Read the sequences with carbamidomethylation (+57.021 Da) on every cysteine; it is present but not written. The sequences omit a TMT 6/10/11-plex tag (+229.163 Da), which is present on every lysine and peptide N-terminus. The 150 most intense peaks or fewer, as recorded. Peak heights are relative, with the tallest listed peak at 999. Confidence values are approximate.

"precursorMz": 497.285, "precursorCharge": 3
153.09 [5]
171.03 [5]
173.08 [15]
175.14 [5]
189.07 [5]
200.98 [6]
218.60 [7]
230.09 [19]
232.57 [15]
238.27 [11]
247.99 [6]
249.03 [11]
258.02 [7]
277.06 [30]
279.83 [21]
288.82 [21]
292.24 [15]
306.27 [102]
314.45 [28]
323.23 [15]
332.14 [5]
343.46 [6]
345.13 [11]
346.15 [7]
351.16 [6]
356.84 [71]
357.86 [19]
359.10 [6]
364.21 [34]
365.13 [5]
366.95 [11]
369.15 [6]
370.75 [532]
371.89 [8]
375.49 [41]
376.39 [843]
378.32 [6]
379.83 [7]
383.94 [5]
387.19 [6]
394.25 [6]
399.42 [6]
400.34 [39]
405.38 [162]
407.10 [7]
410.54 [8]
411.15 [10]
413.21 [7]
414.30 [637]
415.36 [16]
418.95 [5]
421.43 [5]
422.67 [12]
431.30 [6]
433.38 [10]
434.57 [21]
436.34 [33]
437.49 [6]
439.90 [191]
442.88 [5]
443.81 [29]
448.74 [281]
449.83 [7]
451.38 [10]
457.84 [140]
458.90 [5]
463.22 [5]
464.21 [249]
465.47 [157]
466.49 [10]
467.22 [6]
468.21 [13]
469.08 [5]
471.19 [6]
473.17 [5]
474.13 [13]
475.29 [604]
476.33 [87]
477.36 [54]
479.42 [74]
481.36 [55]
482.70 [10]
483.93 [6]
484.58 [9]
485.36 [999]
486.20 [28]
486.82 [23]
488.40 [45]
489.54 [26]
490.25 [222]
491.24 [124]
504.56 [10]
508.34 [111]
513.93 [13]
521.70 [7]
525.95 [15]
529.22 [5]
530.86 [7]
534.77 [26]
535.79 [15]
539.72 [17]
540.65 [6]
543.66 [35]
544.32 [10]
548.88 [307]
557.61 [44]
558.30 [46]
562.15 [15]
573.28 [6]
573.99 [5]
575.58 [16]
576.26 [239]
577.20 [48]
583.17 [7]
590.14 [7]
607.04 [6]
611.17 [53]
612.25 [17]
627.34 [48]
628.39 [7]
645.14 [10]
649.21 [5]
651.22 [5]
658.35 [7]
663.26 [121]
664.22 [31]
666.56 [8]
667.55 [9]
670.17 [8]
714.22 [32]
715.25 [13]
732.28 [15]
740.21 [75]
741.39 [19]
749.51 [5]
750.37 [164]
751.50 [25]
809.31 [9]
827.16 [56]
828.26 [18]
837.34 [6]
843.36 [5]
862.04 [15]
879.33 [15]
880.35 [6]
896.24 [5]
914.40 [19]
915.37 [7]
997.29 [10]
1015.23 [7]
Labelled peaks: y2 (475.29), y3 (576.26), y3++ (288.82), y4 (663.26), y5 (750.37), y6++ (439.90), b2 (464.21), b3 (611.17), b3++ (306.27), b4 (740.21), b4++ (370.75), b5 (827.16), b5++ (414.30), b6++ (457.84), b7++ (508.34), b8++ (557.61), b5-H2O++ (405.38), b6-H2O++ (448.74), b8-H2O++ (548.88), a2 (436.34), y2 13C (476.33), y3 13C (577.20), b3 13C (612.25), y4 13C (664.22), b4 13C (741.39), y5 13C (751.50), b5 13C (828.26)
Possible identities: {"PHFESSTVK": "99%"}
Modifications: only the fixed ones
Molecular formula: C62[13C]8H110N14[15N]2O19

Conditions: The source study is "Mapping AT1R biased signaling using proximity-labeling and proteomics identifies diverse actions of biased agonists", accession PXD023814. Sample origin: Homo sapiens. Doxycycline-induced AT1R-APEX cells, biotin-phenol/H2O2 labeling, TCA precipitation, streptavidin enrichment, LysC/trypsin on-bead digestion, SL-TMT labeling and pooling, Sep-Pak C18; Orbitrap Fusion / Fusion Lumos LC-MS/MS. Recorded for this sample: material: cells (streptavidin-enriched proximity-labeled proteins); genotype: doxycycline-inducible AT1R-APEX overexpression; extract: biotin-streptavidin enrichment; method: TMT multiplexed labeling, Orbitrap. Enzyme: trypsin. Precursors were fragmented using CID. Expect fragment mass errors of up to 0.5 m/z.